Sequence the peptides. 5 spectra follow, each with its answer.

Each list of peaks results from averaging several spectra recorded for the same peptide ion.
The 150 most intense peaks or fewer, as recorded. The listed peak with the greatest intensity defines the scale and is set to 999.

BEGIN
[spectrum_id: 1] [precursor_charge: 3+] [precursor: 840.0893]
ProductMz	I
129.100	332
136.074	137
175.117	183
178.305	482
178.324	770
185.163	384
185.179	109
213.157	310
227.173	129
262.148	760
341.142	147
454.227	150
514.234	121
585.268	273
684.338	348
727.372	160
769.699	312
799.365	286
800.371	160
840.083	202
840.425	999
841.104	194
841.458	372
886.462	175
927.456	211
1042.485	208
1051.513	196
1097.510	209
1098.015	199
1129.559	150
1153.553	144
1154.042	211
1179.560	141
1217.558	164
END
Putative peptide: VLLGDNHGLDIDTLDKDVAHDSR
Est. probability: 90%
Labelled peaks: 175.117: y1, 185.163: a2, 213.157: b2, 227.173: LL internal, 262.148: y2, 514.234: y4, 585.268: y5, 684.338: y6, 799.365: y7, 800.371: y7 isotope, 840.083: precursor(3+), 927.456: y8, 1042.485: y9, 1153.553: y21(2+), 1154.042: y21(2+) isotope

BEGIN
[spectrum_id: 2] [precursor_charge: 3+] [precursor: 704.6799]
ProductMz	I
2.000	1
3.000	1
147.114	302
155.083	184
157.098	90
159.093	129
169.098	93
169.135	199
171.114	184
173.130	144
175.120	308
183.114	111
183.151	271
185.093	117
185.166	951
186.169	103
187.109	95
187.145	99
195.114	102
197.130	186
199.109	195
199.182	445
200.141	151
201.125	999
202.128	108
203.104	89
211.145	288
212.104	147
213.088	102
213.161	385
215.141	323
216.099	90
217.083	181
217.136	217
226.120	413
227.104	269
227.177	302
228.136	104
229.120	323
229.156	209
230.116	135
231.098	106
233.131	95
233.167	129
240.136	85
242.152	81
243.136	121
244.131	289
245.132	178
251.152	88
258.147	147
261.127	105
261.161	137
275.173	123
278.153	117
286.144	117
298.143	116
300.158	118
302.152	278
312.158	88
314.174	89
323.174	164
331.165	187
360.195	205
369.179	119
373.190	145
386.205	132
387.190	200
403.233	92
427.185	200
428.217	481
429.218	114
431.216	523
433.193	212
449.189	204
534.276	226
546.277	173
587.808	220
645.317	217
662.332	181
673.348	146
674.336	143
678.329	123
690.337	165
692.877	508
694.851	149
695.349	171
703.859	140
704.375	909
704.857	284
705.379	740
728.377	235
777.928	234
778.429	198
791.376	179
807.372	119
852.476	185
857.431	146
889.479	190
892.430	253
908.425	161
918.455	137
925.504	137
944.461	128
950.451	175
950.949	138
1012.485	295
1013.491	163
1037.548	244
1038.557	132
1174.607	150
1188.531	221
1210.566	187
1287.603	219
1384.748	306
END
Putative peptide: VIPGFM[+15.9949]IQGGGFTEQMQQK
Est. probability: 99%
Labelled peaks: 147.114: y1, 185.166: a2, 186.169: a2 isotope, 213.161: b2, 258.147: y2-17, 275.173: y2, 386.205: y3-17, 387.190: y6-18(2+), 403.233: y3, 534.276: y4, 645.317: y5-17, 662.332: y5, 791.376: y6, 892.430: y7, 918.455: y17-64(2+), 950.451: y17(2+), 950.949: y17(2+) isotope, 1210.566: y11

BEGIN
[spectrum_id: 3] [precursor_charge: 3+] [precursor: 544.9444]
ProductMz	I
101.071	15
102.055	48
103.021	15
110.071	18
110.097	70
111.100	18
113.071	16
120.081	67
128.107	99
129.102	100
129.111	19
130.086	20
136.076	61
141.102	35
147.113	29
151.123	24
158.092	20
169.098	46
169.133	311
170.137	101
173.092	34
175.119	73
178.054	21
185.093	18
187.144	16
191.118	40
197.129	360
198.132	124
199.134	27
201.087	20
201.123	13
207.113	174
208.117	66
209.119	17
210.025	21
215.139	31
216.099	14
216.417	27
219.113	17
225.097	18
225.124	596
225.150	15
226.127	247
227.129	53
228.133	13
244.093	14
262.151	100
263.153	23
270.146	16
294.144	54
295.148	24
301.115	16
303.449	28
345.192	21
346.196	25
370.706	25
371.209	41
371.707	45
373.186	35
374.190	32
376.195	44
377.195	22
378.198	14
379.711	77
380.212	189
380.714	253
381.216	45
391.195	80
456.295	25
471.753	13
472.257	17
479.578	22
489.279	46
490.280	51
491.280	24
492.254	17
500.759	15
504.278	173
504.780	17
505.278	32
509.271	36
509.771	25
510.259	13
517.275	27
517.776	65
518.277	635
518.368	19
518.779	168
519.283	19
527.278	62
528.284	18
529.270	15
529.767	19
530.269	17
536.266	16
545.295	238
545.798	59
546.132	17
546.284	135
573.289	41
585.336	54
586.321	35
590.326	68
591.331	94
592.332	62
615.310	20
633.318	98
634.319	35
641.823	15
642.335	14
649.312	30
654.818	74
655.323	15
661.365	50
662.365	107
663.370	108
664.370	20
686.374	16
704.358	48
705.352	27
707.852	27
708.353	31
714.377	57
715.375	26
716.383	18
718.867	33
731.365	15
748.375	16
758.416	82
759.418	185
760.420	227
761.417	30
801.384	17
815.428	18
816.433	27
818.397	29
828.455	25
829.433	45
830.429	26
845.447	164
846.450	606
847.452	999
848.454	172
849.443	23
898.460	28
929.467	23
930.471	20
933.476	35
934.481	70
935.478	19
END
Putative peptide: VRSLEETNAELESR
Est. probability: 90%
Labelled peaks: 102.055: imm. E, 120.081: b2-17(2+), 129.111: imm. R, 158.092: y1-17, 175.119: y1, 262.151: y2, 263.153: y2 isotope, 373.186: y3-18, 391.195: y3, 456.295: b4, 500.759: b9(2+), 504.278: y4, 505.278: y4 isotope, 585.336: b5, 615.310: y5-18, 633.318: y5, 634.319: y5 isotope, 686.374: a6, 704.358: y6, 705.352: y6 isotope, 714.377: b6, 715.375: b6 isotope, 716.383: b6 2nd isotope, 801.384: y7-17, 815.428: b7, 818.397: y7, 929.467: b8, 930.471: b8 isotope

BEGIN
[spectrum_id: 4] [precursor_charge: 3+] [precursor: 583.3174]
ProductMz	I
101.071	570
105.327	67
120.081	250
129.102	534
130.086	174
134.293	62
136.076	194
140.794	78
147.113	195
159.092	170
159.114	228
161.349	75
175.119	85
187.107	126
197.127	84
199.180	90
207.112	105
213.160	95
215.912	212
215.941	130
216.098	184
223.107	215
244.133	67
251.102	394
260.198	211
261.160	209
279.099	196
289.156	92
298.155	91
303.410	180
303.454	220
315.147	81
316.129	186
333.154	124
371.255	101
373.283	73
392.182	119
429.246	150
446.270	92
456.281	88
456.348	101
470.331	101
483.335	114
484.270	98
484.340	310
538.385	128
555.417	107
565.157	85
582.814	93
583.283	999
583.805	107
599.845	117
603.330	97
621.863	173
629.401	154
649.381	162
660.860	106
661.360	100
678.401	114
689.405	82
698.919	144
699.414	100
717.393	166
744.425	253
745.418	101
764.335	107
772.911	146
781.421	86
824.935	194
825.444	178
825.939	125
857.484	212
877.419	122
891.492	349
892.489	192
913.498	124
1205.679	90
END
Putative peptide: VSQLDWKFN[+0.9840]NAAIIK
Est. probability: 95%
Alternative assignments: VSQLDWKFNN[+0.9840]AAIIK - 5%
Positional isomers that this scan does not fully resolve.
Labelled peaks (best match): 101.071: imm. Q, 120.081: imm. F, 129.102: y1-18, 130.086: y1-17, 147.113: y1, 159.092: imm. W, 159.114: a2, 187.107: b2, 260.198: y2, 373.283: y3, 603.330: y10(2+), 629.401: y6, 660.860: y11(2+), 661.360: y11(2+) isotope, 717.393: y12(2+), 744.425: y7, 745.418: y7 isotope, 772.911: y13-17(2+), 781.421: y13(2+), 824.935: y14(2+), 825.444: y14(2+) isotope, 825.939: y14(2+) 2nd isotope, 891.492: y8, 892.489: y8 isotope, 1205.679: y10

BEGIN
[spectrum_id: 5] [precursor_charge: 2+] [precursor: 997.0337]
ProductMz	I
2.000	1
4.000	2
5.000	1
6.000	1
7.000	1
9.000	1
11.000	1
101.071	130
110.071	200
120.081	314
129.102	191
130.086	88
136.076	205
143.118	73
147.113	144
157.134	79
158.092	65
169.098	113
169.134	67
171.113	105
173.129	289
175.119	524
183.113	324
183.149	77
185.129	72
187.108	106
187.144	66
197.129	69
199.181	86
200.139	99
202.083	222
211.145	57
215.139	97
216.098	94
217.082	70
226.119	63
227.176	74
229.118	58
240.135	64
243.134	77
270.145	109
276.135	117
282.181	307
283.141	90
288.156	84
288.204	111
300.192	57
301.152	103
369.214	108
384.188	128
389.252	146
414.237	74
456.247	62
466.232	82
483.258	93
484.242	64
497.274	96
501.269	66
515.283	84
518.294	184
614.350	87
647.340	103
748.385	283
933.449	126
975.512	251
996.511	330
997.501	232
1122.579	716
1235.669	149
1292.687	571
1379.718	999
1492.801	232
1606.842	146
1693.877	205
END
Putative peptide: VTVSNLSGIFQVTEETIR
Est. probability: 99%
Labelled peaks: 101.071: imm. Q, 120.081: imm. F, 143.118: GI-28 internal, 158.092: y1-17, 169.098: VS-18 internal, 171.113: GI internal, 173.129: a2, 175.119: y1, 183.113: b2-18, 187.108: VS internal, 187.144: TI-28 internal, 197.129: TI-18 internal, 202.083: SN internal, 215.139: TI internal, 270.145: TVS-18 internal, 276.135: FQ internal, 282.181: b3-18, 283.141: VSN-18 internal, 288.156: TVS internal, 288.204: y2, 300.192: b3, 301.152: VSN internal, 369.214: b4-18, 389.252: y3, 414.237: VSNL internal, 483.258: b5-18, 484.242: b5-17, 501.269: b5, 518.294: y4, 614.350: b6, 647.340: y5, 748.385: y6, 975.512: y8, 1122.579: y9, 1235.669: y10, 1292.687: y11, 1379.718: y12, 1492.801: y13, 1606.842: y14, 1693.877: y15

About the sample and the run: The biological material was derived from Escherichia coli. Ions fragmented via HCD.